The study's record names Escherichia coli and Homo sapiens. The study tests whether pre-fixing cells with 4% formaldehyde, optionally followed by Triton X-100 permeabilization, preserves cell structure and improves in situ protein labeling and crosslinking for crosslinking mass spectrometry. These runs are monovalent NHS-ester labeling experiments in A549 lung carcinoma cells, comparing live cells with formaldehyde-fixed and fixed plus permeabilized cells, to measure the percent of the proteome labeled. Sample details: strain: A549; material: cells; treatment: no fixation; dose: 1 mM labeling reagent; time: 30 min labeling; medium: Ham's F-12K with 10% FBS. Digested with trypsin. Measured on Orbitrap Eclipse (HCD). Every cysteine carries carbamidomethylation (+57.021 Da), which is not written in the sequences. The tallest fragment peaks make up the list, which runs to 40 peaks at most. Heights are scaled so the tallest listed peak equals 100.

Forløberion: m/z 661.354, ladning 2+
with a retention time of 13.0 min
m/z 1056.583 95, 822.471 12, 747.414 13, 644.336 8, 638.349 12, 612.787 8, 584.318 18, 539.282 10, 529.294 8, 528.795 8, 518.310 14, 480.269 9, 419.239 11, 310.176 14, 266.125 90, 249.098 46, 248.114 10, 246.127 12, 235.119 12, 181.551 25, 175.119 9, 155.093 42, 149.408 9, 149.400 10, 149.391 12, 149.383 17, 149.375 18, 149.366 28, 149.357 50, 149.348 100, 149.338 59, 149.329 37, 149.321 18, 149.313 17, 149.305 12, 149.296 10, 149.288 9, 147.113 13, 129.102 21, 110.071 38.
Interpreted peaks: 147.11 y1 +K | 310.18 y2 +Y | 539.28 y4 +TQ | 638.35 y5 +V | 822.47 y6 +K[Propionyl] | 480.27 y7++ +H | 1056.58 y8 +P | 528.80 y8++ | 266.13 b2 +HQ | 129.10 y1-H2O | 248.11 b2-H2O | 249.10 b2-NH3 | 419.24 internal PHK[Propionyl] | 518.31 internal PHK[Propionyl]V | 747.41 internal PHK[Propionyl]VTQ | 110.07 imm H | 529.29 y8++ isotope
Top candidate: HQPHK[Propionyl]VTQYK, 90%
Molecular formula: C60H92N18O16
Monoisotopic mass: 1320.6939 Da
Backbone bonds with an ion: 7 of 9